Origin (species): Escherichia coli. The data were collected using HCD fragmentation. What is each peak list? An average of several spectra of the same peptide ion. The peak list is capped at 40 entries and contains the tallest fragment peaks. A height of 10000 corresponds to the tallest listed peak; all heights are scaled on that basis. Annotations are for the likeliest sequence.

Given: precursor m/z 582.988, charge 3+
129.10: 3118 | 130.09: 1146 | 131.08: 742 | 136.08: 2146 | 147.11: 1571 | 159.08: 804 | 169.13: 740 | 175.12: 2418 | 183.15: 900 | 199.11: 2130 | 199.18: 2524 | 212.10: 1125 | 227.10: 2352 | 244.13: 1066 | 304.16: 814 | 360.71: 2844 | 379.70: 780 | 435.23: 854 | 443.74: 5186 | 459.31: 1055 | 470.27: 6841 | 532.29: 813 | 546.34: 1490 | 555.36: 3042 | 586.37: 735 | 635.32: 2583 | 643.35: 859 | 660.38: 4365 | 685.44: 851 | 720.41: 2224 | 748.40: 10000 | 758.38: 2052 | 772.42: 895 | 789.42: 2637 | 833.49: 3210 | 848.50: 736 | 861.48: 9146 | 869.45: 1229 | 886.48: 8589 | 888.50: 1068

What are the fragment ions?
129.10	y1-H2O+
130.09	y1-NH3+
136.08	Y immonium
147.11	y1+
199.11	int PE-CO
227.10	int PE
244.13	int SGV
443.74	y8++
459.31	y4+
546.34	y5+
635.32	b5+
643.35	y6-NH3+
660.38	y6+
720.41	a6+
748.40	b6+
789.42	y7+
833.49	a7+
861.48	b7+
869.45	y8-NH3+
886.48	y8+

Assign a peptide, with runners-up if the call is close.
- SLRDYLLPENSGVRK [99%]

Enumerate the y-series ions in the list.
y1, y4, y5, y6, y7 and y8.

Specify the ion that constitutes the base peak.
At m/z 748.40: b6+, corresponding to the first 6 residues (SLRDYL), charge 1+.

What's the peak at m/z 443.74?
The annotation at m/z 443.74 is y8++, which stands for the last 8 residues (PENSGVRK), charge 2+.